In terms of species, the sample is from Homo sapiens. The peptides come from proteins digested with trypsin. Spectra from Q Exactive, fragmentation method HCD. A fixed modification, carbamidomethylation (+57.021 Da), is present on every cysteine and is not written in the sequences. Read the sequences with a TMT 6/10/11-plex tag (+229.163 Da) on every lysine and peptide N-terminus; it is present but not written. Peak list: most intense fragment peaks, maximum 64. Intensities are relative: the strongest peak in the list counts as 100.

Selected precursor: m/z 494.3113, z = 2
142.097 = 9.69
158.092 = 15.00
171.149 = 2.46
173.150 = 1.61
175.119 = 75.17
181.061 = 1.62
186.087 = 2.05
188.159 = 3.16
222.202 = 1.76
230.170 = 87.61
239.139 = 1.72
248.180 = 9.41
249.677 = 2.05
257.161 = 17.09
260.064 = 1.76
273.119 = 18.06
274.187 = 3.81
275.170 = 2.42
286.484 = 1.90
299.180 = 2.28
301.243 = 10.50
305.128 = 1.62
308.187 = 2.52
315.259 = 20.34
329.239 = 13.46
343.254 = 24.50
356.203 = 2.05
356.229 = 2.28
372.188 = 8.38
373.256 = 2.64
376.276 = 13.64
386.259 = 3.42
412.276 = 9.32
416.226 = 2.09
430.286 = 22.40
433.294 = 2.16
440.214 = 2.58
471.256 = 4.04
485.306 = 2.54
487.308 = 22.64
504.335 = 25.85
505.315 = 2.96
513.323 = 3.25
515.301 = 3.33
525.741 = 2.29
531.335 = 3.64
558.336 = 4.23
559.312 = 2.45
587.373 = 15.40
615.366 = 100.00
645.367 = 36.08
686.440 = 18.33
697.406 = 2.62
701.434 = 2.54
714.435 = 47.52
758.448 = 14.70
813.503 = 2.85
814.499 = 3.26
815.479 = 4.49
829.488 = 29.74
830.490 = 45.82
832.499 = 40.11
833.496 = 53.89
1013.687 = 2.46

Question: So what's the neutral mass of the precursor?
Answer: Computed: 986.608 Da. Method: (m/z − 1.00728) × 2.

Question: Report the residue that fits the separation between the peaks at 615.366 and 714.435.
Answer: Taking the difference yields 99.069, in agreement with valine (V), residue mass 99.068.

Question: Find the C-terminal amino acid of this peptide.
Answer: Arginine, i.e. R.

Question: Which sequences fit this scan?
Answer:
#1 ISGQVVR - high

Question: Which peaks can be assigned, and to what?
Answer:
m/z 158.09: y1-17
m/z 175.12: y1
m/z 186.09: int(GQ)
m/z 230.17: tag ion
m/z 257.16: y2-17
m/z 273.12: int(SGQ)
m/z 274.19: y2
m/z 315.26: a1
m/z 343.25: b1
m/z 356.23: y3-17
m/z 372.19: int(SGQV)
m/z 373.26: y3
m/z 412.28: b2-18
m/z 430.29: b2
m/z 485.31: precursor-18^2
m/z 487.31: b3
m/z 558.34: y5
m/z 587.37: a4
m/z 615.37: b4
m/z 645.37: y6
m/z 686.44: a5
m/z 697.41: b5-17
m/z 714.44: b5
m/z 813.50: b6

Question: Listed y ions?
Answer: y1, y2, y3, y5 and y6.

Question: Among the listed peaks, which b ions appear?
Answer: b1, b2, b3, b4, b5 and b6.